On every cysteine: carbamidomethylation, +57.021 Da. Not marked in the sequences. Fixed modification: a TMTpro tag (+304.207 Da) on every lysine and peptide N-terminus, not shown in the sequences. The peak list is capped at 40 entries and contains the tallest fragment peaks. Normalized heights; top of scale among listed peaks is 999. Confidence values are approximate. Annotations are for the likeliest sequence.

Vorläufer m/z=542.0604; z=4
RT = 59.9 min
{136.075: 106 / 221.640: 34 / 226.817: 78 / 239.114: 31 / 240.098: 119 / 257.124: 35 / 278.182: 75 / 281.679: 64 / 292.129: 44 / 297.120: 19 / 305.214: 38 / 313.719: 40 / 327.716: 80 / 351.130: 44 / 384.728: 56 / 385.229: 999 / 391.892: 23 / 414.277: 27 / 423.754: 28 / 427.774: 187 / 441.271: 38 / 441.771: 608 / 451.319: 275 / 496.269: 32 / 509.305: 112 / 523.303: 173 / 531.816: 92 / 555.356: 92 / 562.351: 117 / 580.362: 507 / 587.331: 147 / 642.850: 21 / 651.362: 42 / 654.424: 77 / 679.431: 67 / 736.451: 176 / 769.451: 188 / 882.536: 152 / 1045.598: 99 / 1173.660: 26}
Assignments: [(451.32, "y1"), (580.36, "y2"), (679.43, "y3"), (736.45, "y4"), (221.64, "b1 2+"), (555.36, "b2"), (278.18, "b2 2+"), (654.42, "b3"), (327.72, "b3 2+"), (769.45, "b4"), (385.23, "b4 2+"), (882.54, "b5"), (441.77, "b5 2+"), (1045.60, "b6"), (523.30, "b6 2+"), (1173.66, "b7"), (587.33, "b7 2+"), (651.36, "b8 2+"), (562.35, "y2-H2O"), (281.68, "y2-H2O 2+"), (423.75, "y5-H2O 2+"), (642.85, "b8-NH3 2+"), (414.28, "a1"), (257.12, "int(QQ)"), (292.13, "int(YQ)"), (441.27, "int(LVDL)"), (136.08, "immonium Y"), (305.21, "tag ion")]
Putative IDs:
- HLVDLYQQQGVEK, 0.99
Molecular formula: C85[13C]14H159N21[15N]4O28; Theoretical neutral mass: 2164.2137 Da; Backbone bonds with an ion: 12 of 12; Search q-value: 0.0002; Neutral mass: 2164.212 Da; Residues the ladder does not order: none

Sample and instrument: Digestion: trypsin. Spectrometer: Orbitrap Fusion Lumos.